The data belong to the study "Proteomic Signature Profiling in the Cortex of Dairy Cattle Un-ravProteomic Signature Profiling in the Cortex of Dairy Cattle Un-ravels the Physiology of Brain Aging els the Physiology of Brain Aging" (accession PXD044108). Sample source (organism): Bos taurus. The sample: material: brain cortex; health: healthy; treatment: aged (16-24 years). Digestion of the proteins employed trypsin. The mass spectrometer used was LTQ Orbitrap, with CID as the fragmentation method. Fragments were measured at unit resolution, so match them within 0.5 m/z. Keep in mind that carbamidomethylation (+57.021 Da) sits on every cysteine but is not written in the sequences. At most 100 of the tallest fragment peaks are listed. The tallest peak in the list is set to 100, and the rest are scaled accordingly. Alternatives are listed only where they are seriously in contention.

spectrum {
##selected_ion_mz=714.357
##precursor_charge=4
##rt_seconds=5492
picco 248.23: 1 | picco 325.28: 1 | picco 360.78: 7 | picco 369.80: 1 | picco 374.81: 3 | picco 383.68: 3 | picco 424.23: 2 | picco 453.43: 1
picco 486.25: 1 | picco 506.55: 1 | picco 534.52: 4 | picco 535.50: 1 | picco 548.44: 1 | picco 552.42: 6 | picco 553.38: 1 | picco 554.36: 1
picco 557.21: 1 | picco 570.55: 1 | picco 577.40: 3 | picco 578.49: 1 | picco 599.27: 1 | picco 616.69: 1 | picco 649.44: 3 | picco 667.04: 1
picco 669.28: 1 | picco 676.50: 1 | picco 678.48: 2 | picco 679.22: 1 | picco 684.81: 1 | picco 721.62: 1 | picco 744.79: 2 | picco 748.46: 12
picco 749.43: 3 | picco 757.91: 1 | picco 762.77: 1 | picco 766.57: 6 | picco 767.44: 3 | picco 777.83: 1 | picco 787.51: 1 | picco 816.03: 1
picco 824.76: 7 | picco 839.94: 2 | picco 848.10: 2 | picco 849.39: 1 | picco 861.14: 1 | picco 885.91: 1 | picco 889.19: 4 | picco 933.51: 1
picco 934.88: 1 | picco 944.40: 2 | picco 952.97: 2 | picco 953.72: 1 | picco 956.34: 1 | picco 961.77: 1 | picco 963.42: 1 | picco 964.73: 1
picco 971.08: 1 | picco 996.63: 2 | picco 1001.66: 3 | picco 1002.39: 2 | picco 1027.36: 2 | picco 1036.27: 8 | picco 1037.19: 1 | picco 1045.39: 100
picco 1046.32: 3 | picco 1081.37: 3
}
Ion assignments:
ion	m/z
y5	577.40
y15^2	824.76
y16^2 +E	889.19
y19^2 +PSQ	1045.39
b7	766.57
b7^2	383.68
y19-H2O^2	1036.27
b5-H2O	552.42
b6-H2O	649.44
b7-H2O	748.46
b5-H2O isotope	553.38
y5 isotope	578.49
b7 isotope	767.44
Hits:
* EALKQPVPSQEDEAAKAEEQVAEETK, 99%
Modified residues: none
Formula: C120H196N32O48
Calculated mass: 2853.3880 Da
Intensity explained: 64%
Bonds covered: 4 of 25
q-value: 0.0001
From protein: Gamma-synuclein (SNCG, Q9NZ50)
Observed mass: 2853.399 Da